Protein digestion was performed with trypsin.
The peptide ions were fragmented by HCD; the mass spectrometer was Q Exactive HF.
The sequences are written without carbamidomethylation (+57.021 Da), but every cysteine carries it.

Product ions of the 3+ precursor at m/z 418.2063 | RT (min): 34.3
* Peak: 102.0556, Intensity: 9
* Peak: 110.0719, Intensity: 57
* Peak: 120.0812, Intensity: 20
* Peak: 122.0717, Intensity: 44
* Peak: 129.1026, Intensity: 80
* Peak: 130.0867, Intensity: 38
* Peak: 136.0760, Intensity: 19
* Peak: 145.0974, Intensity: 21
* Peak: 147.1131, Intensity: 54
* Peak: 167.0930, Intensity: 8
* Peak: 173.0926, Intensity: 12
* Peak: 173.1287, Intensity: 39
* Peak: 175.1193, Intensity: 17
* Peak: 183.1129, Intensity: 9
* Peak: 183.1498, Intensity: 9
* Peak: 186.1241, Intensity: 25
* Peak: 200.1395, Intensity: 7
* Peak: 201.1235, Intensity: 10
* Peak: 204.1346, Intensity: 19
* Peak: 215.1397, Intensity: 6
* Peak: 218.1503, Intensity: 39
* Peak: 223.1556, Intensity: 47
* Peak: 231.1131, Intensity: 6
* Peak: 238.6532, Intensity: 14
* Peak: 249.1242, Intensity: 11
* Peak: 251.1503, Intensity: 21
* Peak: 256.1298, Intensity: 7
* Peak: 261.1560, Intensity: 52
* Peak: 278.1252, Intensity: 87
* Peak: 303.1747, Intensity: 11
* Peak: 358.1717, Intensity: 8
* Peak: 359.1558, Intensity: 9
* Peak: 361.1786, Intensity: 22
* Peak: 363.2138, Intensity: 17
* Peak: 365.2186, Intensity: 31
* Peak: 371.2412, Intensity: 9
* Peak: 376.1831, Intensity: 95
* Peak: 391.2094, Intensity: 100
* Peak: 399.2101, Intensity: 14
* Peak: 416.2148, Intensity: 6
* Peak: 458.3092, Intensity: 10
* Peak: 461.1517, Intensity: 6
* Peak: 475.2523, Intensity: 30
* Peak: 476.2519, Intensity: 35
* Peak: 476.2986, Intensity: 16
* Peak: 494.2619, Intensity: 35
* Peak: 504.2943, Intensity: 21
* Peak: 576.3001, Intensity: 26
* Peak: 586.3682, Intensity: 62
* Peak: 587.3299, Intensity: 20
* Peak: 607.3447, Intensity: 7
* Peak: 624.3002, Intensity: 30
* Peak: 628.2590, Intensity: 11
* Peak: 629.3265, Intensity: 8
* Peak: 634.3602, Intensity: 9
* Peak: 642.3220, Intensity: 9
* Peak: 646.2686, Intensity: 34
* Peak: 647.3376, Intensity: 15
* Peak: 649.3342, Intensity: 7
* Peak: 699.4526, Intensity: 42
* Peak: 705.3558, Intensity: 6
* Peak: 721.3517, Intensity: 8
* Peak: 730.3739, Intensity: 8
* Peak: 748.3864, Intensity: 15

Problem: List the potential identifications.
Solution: GKTEDDIEFAK
Estimated probability: 99%

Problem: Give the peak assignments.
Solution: {"imm E": 102.0556, "imm F": 120.0812, "y1-H2O": 129.1026, "y1-NH3": 130.0867, "y1": 147.1131, "y3 2+": 183.1129, "b2": 186.1241, "y2-H2O": 200.1395, "y2-NH3": 201.1235, "y2": 218.1503, "y3": 365.2186, "b4": 416.2148, "internal TEDD": 461.1517, "y4-H2O": 476.2519, "y4": 494.2619, "y5": 607.3447, "b6-H2O": 628.2590, "b6": 646.2686}